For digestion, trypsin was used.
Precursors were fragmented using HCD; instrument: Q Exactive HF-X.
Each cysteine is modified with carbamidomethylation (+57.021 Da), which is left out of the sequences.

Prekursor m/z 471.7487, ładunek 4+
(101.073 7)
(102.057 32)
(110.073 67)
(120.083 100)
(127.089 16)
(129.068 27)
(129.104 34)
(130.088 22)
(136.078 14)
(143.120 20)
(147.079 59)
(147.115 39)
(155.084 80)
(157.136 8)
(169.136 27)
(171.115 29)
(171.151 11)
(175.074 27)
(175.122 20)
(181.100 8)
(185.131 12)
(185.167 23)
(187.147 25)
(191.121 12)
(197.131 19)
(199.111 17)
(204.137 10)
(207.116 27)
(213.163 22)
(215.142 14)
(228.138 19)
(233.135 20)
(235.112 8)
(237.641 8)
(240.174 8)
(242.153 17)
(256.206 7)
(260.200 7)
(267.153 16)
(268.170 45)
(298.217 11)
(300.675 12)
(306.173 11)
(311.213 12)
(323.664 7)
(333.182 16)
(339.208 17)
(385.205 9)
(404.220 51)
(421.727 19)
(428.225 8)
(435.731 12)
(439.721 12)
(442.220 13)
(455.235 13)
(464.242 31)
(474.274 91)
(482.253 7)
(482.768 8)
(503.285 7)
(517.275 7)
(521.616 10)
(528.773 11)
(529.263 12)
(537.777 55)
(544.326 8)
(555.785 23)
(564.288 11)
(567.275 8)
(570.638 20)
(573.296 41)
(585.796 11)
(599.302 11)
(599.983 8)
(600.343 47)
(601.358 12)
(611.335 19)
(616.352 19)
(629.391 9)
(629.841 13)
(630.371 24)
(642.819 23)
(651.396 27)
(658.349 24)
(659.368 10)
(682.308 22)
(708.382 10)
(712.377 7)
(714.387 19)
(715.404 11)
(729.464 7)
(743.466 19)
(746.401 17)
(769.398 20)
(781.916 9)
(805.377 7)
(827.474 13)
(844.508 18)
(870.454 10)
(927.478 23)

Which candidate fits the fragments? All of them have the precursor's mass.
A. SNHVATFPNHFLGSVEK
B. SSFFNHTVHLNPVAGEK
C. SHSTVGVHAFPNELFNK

(B)
Count of matched b and y ions: 3 for A, 16 for B and 2 for C.

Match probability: 0.99
Fragment assignments:
| m/z | ion |
|---|---|
| 147.115 | y1 +K |
| 333.182 | y3 +GE |
| 404.220 | y4 +A |
| 503.285 | y5 +V |
| 600.343 | y6 +P |
| 300.675 | y6++ |
| 714.387 | y7 +N |
| 827.474 | y8 +L |
| 482.768 | y9++ +H |
| 708.382 | y13++ |
| 781.916 | y14++ +F |
| 521.616 | y14+++ |
| 570.638 | y15+++ +F |
| 175.074 | b2 +SS |
| 585.796 | b10++ |
| 642.819 | b11++ +N |
| 129.104 | y1-H2O |
| 130.088 | y1-NH3 |
| 147.079 | a2 |
| 228.138 | internal-VAG |
| 268.170 | internal-PVA |
| 102.057 | Imm-E |
| 110.073 | Imm-H |
| 120.083 | Imm-F |